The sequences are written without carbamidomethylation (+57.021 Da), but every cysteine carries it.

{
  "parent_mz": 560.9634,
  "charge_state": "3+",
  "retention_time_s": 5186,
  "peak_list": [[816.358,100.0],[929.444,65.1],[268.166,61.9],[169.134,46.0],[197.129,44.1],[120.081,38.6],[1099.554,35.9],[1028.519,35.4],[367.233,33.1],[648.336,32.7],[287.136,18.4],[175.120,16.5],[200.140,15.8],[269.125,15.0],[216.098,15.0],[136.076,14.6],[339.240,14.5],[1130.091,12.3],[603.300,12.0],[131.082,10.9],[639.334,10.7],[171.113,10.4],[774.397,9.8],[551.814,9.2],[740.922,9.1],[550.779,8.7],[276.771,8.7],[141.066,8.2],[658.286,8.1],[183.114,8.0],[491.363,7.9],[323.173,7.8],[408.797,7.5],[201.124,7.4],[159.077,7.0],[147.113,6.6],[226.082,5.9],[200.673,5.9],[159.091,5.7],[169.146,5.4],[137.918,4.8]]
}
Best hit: ASQVPVAVLGTWCHR
Probability: 99%
Also possible: none
Mods: only the fixed ones; Elemental formula: C74H117N23O20S; Calculated monoisotopic mass: 1679.8566 Da; Bonds covered: 9 of 14; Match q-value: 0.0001; Measured neutral mass: 1679.868 Da; Order taken from the database: A1-S2, P5-V6, G10-T11, W12-H14
Labelled peaks:
175.12 → y1 +R
658.29 → y4 +WCH
816.36 → y6 +GT
929.44 → y7 +L
1028.52 → y8 +V
1099.55 → y9 +A
648.34 → y11++ +PV
159.08 → b2 +AS
287.14 → b3 +Q
639.33 → y11-H2O++
141.07 → b2-H2O
269.13 → b3-H2O
131.08 → a2
169.13 → int. VP-CO
171.11 → int. VA
197.13 → int. VP
216.10 → int. SQ
268.17 → int. PVA
367.23 → int. VPVA
159.09 → imm. W

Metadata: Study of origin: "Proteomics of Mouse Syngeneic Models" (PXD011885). Species sampled: Mus musculus. Conditions of this sample: strain: RENCA; tumor type: renal cancer; extract: membrane-enriched fraction. The enzyme used for digestion was trypsin. Instrument: Q Exactive (fragmentation by HCD).